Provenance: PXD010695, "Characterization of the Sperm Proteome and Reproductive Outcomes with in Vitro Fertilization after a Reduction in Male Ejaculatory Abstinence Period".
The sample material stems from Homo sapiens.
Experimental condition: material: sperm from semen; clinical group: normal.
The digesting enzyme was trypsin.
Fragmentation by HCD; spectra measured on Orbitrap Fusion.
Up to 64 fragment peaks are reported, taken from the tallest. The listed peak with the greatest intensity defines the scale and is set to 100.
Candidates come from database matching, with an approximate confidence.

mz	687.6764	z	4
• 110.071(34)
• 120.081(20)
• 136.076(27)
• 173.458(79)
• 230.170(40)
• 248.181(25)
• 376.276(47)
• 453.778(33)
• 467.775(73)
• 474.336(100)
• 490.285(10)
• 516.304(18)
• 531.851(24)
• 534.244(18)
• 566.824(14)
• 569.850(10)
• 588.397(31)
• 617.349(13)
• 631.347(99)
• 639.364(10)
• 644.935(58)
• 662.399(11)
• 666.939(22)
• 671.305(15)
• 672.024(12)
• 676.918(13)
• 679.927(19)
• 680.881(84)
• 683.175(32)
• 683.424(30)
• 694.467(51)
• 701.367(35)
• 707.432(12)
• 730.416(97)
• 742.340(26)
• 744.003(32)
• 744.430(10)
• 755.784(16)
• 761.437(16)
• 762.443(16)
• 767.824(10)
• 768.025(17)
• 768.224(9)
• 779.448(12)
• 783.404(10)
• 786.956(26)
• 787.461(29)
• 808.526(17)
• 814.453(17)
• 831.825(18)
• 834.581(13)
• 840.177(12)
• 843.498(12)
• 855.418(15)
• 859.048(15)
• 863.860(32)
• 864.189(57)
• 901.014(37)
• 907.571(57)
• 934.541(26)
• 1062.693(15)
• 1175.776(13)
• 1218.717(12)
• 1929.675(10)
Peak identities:
230.17 → cleaved tag
376.28 → y1
467.78 → b4++
474.34 → y4++
516.30 → b5++
531.85 → y5++
566.82 → b6++
588.40 → y6++
631.35 → b7++
644.94 → y7++
680.88 → b8++
683.18 → precursor-H2O++++
683.42 → precursor-NH3++++
694.47 → y8++
730.42 → b9++
744.00 → y9++
786.96 → b10++
787.46 → b10++ isotope
808.53 → y10++
834.58 → y3
843.50 → b11++
859.05 → y11++
901.01 → b12++
907.57 → y12++
934.54 → b4
1062.69 → y5
1175.78 → y6
Best hit: (+229.16)-K(+229.16)MSEPTEVVILDITK(+229.16)K(+229.16)
Match confidence: secure
Mods: a TMT 6/10/11-plex tag on the N-terminus, a TMT 6/10/11-plex tag on K1, a TMT 6/10/11-plex tag on K15 and a TMT 6/10/11-plex tag on K16
Elemental formula: C113[13C]16H223N23[15N]4O34S
Calculated mass: 2746.6690 Da
Error: +2.7 ppm
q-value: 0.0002
Source protein: Dynein axonemal intermediate chain 2 (DNAI2, Q9GZS0)
Residues whose order the peaks leave open: K1-E4, T14-K15